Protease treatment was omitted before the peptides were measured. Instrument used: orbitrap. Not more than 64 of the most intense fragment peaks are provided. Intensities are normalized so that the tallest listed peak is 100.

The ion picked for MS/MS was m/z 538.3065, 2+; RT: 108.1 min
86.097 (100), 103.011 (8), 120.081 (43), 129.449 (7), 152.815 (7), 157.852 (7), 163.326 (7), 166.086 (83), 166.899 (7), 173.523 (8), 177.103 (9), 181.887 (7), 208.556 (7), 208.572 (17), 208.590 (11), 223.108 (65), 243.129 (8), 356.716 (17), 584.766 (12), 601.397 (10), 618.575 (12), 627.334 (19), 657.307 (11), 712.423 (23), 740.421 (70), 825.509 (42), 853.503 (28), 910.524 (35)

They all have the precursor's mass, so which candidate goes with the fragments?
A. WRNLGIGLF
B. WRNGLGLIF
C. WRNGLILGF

Candidate C. Matched b and y ions: 4 for A, 3 for B and 6 for C.

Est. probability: 99%
Matched peaks: 86.097 imm L/I; 120.081 imm F; 166.086 y1; 223.108 y2; 627.334 b5; 712.423 a6; 740.421 b6; 825.509 a7; 853.503 b7; 910.524 b8